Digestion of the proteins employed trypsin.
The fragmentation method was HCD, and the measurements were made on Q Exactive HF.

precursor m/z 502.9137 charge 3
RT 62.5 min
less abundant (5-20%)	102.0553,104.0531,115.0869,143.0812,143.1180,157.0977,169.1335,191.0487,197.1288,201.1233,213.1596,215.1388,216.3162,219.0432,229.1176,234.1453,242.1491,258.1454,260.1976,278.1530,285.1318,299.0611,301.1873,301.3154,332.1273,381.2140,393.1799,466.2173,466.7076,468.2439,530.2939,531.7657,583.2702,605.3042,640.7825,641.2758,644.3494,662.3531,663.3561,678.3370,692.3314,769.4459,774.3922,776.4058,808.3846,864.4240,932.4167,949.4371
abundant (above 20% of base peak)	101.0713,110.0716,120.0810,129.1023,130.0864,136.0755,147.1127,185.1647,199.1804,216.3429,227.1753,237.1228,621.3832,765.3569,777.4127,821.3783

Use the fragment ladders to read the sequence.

Precursor (3+) at m/z 502.9137: neutral mass 1505.719 Da.

From the C-terminus, the y series, with water plus one proton (19.018) as its origin:
y1 147.1127: +128.0949 = K
y2 234.1453: +87.0326 = S
y3 381.2140: +147.0687 = F
y4 468.2439: +87.0299 = S
y5 605.3042: +137.0603 = H
y6 692.3314: +87.0272 = S
y7 821.3783: +129.0469 = E
y8 949.4371: +128.0588 = Q
From the last y ion up to MH+: 557.29 = a stretch of undetermined residues

From these steps alone: [gap 557.29]QESHSFSK.

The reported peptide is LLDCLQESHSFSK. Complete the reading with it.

- LLDCL: calculated 557.288, observed 557.29
Whole peptide: calculated 1505.718 Da, measured 1505.719.

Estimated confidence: 99%
Interpreted peaks: imm. Q at 101.0713, imm. E at 102.0553, imm. H at 110.0716, imm. F at 120.0810, y1-H2O at 129.1023, y1-NH3 at 130.0864, y1 at 147.1127, a2 at 199.1804, b2 at 227.1753, y2 at 234.1453, LDC internal at 332.1273, y3 at 381.2140, y8-H2O^2 at 466.2173, y8-NH3^2 at 466.7076, y4 at 468.2439, y9^2 at 531.7657, y10^2 at 583.2702, y5 at 605.3042, y11^2 at 640.7825, y6 at 692.3314, y7 at 821.3783, y8-NH3 at 932.4167, y8 at 949.4371